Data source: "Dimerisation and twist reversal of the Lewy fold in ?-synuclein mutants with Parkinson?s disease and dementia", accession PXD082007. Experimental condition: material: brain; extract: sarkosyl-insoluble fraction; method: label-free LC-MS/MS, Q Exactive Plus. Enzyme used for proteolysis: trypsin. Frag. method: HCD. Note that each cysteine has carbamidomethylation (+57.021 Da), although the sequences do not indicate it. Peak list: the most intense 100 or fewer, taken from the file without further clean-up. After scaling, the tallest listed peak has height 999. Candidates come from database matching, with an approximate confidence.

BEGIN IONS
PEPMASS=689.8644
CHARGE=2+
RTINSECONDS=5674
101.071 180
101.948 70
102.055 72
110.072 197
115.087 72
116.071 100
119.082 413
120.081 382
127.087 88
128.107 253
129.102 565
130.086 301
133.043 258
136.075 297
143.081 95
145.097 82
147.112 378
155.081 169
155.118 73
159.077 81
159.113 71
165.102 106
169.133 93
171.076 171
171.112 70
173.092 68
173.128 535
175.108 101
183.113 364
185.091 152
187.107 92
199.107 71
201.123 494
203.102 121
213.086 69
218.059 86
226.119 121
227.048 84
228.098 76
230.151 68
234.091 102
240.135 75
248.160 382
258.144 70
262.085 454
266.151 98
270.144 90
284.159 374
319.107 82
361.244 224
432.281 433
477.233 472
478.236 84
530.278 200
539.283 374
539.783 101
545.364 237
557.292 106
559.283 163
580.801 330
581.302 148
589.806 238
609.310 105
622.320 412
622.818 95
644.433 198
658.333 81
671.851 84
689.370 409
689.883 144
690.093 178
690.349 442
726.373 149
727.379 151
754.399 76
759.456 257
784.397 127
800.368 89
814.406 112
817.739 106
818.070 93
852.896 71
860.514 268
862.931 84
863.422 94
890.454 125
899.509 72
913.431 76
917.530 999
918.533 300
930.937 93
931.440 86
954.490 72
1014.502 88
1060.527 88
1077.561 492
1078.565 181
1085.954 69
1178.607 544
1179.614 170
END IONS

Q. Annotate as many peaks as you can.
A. y1 (147.11), y2 (248.16), y3 (361.24), y4 (432.28), y5 (545.36), y6 (644.43), y7 (759.46), y8 (860.51), y9 (917.53), y10 (1077.56), y10++ (539.28), y11 (1178.61), y11++ (589.81), b2 (201.12), y1-H2O (129.10), y1-NH3 (130.09), y2-H2O (230.15), y10-NH3 (1060.53), y10-H2O++ (530.28), y11-H2O++ (580.80), b2-H2O (183.11), b3-H2O (284.16), a2 (173.13), GT internal (159.08), TT-CO internal (175.11), TT-H2O internal (185.09), TT internal (203.10), CG internal (218.06), TC-CO internal (234.09), TC internal (262.09), TCG internal (319.11), Imm-C(cam) (133.04), y10++ M+1 (539.78), y11-H2O++ M+1 (581.30), y9 M+1 (918.53), y10 M+1 (1078.57), y11 M+1 (1179.61)

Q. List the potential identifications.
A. VTTCGTDVIALTK
Probability: 99%

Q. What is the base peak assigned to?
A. The signal at m/z 917.530 corresponds to y9, namely the last 9 residues (GTDVIALTK), charge 1+.

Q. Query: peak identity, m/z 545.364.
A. What appears at m/z 545.364 is y5, namely the last 5 residues (IALTK), charge 1+.

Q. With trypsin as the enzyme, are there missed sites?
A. Count: 0.

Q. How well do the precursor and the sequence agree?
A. Taking 689.8660 as the calculated m/z, the error equals -2.3 ppm.